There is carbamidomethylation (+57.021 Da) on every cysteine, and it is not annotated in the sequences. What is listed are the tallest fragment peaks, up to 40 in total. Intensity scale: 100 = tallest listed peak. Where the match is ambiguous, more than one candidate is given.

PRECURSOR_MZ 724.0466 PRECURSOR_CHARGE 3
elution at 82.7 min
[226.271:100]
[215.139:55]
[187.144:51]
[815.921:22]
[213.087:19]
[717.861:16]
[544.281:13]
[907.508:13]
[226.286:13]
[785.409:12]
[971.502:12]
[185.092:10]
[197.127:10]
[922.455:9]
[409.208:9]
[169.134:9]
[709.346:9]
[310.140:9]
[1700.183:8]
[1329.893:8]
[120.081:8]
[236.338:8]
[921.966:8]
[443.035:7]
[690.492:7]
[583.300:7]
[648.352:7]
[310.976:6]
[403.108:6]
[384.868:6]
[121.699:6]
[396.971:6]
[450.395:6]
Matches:
  TLLPDPVYNSVSVHM[Oxidation]LVNR	0.90
PTMs: oxidation on M15
Calculated monoisotopic mass: 2169.1252 Da
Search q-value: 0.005
Organism: Chlamydomonas reinhardtii
Explained peaks: 215.139 = b2 | 187.144 = a2 | 815.921 = y14^2 | 213.087 = int. PD | 717.861 = y12^2 | 907.508 = y8-64 | 785.409 = y6 | 971.502 = y8 | 185.092 = int. PD-28 | 197.127 = b2-18 | 409.208 = int. PDPV | 709.346 = y12-17^2 | 310.140 = int. PDP | 921.966 = y16^2 | 648.352 = y5

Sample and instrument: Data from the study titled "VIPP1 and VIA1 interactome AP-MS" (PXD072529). Species listed for the study: Synechocystis sp. PCC 6803 and Chlamydomonas reinhardtii. The sample: extract: co-immunoprecipitation eluate, in-gel trypsin digest. Enzymatic digestion was performed using trypsin. Precursor fragmentation: HCD.